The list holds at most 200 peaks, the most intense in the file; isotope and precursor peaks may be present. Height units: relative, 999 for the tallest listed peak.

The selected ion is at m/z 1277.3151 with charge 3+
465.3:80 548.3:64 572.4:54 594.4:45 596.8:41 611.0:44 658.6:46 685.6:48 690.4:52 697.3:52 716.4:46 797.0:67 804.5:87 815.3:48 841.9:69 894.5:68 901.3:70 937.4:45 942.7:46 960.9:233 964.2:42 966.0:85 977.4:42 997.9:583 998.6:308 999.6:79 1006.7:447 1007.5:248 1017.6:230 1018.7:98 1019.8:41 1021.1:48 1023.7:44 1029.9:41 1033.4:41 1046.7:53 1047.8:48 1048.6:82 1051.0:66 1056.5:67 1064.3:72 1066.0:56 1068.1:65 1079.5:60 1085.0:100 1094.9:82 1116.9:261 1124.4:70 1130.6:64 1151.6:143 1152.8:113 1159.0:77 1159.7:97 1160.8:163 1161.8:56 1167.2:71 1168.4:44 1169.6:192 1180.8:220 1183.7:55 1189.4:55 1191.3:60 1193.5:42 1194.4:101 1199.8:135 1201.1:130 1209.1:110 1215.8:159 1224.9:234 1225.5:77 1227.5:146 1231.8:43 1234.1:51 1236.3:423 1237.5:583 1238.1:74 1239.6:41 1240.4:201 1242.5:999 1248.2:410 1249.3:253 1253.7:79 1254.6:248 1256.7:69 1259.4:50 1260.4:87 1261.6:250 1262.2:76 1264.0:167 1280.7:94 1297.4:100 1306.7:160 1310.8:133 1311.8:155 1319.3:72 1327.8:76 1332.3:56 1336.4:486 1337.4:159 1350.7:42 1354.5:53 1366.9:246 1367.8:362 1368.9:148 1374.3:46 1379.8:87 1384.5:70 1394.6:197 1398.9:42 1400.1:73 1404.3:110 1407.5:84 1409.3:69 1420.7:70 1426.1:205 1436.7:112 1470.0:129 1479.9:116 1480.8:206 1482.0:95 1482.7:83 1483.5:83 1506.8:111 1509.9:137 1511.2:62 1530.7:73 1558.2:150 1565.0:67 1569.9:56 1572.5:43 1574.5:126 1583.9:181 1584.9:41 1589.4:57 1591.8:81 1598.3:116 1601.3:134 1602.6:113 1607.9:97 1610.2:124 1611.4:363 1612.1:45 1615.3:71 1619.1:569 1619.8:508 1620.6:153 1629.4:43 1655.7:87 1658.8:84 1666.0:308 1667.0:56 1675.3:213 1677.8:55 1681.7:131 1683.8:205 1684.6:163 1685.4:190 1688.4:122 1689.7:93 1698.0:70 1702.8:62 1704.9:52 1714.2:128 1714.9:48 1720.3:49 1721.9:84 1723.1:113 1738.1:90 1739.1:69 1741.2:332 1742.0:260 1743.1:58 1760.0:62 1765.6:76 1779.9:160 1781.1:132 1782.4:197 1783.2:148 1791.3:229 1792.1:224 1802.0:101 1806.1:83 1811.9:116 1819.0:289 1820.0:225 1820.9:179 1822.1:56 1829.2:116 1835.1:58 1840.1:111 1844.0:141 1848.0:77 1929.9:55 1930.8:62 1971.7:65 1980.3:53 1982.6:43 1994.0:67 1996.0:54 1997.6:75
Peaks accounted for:
ion	m/z
y6	685.6
y9 +GFQ	1017.6
y10 +Y	1180.8
y12 +GE	1366.9
y13 +L	1479.9
y14 +K	1607.9
y17++ +QFE	1006.7
y18++ +D	1064.3
y19++ +C(+71.04)	1151.6
y22++ +KQN	1336.4
y27++	1619.1
y28++ +E	1683.8
y29++ +D	1741.2
b4	465.3
b5 +E	594.4
b9	1046.7
b10 +I	1159.7
b15	1819.0
b21++	1261.6
b23++ +EY	1407.5
b28++	1666.0
b15-NH3	1802.0
y9 M+1	1018.7
b15 M+1	1820.0
Hits: {"HLVDEPQNLIKQNC(+71.04)DQFEKLGEYGFQNALIVR": 0.25}
Neutral mass: 3828.923 Da

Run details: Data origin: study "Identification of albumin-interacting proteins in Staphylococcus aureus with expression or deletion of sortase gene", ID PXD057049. Material from Staphylococcus aureus was analysed. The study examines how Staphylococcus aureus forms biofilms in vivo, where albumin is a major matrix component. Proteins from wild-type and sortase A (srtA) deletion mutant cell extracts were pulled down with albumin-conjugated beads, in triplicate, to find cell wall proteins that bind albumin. The protein sample was treated with trypsin for digestion. Measured on LTQ Orbitrap Elite (CID). Expect fragment mass errors of up to 0.5 m/z.